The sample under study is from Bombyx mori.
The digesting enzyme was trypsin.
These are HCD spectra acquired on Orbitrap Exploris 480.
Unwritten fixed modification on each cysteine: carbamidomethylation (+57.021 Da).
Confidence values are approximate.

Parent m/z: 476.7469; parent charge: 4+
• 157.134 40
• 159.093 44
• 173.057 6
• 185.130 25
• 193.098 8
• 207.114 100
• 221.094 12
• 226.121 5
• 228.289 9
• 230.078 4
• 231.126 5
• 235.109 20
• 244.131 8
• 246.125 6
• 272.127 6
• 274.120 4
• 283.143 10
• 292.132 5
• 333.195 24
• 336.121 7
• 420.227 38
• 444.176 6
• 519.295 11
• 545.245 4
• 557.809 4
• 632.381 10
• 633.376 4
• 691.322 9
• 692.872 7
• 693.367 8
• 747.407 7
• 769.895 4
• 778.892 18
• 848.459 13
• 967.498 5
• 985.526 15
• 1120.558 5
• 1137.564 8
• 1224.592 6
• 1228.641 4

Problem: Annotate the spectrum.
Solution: y2 +WK (333.195) | y3 +S (420.227) | y4 +V (519.295) | y5 +L (632.381) | y6 +D (747.407) | y7 +T (848.459) | y8 +H (985.526) | y10 +DK (1228.641) | y12^2+ +GV (692.872) | y14^2+ +GD (778.892) | b2 +IA (185.130) | y8-H2O (967.498) | y14-H2O^2+ (769.895) | a2 (157.134) | internal-GD (173.057) | internal-YG-CO (193.098) | internal-AY-CO (207.114) | internal-YG (221.094) | internal-GDG (230.078) | internal-AY (235.109) | internal-DK (244.131) | internal-SW-CO (246.125) | internal-DGV (272.127) | internal-SW (274.120) | internal-AYG (292.132) | internal-YGD (336.121) | imm(W) (159.093)

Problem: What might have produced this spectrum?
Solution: IAYGDGVDKHTDLVSWK
Estimated probability: 99%

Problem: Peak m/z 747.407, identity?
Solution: m/z 747.407 represents y6, namely the last 6 residues (DLVSWK), charge 1+.

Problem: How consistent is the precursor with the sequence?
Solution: Computed m/z 476.7442, giving +5.7 ppm error.

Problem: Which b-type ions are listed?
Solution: b2.

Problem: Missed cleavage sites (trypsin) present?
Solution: The enzyme failed to cut after K9, giving a count of 1.